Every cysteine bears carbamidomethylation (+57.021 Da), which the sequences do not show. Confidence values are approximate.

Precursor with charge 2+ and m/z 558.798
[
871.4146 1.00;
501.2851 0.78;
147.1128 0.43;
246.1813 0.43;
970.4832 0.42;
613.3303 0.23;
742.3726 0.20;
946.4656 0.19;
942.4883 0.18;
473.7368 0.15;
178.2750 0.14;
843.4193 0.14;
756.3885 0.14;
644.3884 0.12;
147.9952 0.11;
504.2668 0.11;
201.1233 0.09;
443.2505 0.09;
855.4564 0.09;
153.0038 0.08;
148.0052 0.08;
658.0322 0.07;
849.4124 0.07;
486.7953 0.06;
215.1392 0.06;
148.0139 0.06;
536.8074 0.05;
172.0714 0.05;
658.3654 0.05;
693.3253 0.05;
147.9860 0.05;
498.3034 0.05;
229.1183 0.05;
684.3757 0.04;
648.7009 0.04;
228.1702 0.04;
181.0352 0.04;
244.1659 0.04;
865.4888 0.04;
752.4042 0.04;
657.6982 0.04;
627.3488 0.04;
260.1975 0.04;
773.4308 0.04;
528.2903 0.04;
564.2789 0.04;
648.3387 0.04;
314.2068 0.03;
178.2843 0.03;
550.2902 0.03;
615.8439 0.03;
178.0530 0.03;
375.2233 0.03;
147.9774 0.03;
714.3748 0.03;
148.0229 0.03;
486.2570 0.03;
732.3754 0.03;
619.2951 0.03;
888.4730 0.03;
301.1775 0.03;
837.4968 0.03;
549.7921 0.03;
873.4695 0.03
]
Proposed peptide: DIRIDEEVK
Confidence in the match: 99%
PTMs: none | Monoisotopic mass: 1115.5823 Da | Bond coverage: 8 of 8 | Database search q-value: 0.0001
Fragment ions: 871.4146 b7+ | 501.2851 y8++ | 147.1128 y1+ | 246.1813 y2+ | 970.4832 b8+ | 613.3303 b5+ | 742.3726 b6+ | 942.4883 a8+ | 843.4193 a7+ | 504.2668 y4+ | 201.1233 a2+ | 498.3034 b4+ | 229.1183 b2+ | 228.1702 y2-H2O+ | 550.2902 precursor-NH3++ | 375.2233 y3+ | 714.3748 a6+ | 486.2570 y4-H2O+ | 732.3754 y6+ | 619.2951 y5+ | 888.4730 y7+ | 549.7921 precursor-H2O++

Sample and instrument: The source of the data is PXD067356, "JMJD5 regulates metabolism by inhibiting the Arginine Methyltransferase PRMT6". Organisms in this study: Homo sapiens and Mus musculus. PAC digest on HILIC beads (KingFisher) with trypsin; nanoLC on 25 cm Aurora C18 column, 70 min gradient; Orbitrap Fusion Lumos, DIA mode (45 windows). Sample conditions: genotype: JMJD5 wild type. Protein digestion was performed with trypsin. MS/MS on Orbitrap Fusion Lumos, fragmentation by HCD.